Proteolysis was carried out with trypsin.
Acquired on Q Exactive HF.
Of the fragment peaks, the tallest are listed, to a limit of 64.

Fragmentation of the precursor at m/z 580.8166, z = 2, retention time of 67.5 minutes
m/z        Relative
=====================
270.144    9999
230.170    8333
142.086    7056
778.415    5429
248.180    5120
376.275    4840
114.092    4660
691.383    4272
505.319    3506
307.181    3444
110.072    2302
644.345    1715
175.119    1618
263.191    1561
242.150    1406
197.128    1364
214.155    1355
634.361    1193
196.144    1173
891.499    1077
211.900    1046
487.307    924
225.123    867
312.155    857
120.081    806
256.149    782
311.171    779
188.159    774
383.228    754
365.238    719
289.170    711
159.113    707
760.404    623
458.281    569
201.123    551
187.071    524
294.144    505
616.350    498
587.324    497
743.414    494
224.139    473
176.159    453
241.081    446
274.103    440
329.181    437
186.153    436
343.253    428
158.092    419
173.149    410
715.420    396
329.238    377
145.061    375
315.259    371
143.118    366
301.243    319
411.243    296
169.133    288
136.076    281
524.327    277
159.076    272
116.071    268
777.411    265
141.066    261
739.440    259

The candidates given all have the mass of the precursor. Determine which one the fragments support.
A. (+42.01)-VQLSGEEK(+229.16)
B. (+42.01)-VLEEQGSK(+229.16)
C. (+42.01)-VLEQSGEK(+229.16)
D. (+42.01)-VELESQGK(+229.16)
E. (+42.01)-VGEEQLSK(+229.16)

It's A: (+42.01)-VQLSGEEK(+229.16). The counts of b and y ions that match are 9 for A, 2 for B, 3 for C, 2 for D and 2 for E.

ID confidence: near certain, 99%
Identified fragments:
| m/z | ion |
|---|---|
| 114.092 | a_1 |
| 142.086 | b_1 |
| 145.061 | internal SG |
| 159.076 | internal GE-CO |
| 187.071 | internal GE |
| 201.123 | internal LS |
| 230.170 | tag ion |
| 242.150 | a_2 |
| 270.144 | b_2 |
| 274.103 | internal SGE |
| 311.171 | internal QLS-H2O |
| 329.181 | internal QLS |
| 376.275 | y_1 |
| 383.228 | b_3 |
| 487.307 | y_2-H2O |
| 505.319 | y_2 |
| 616.350 | y_3-H2O |
| 634.361 | y_3 |
| 691.383 | y_4 |
| 760.404 | y_5-H2O |
| 778.415 | y_5 |
| 891.499 | y_6 |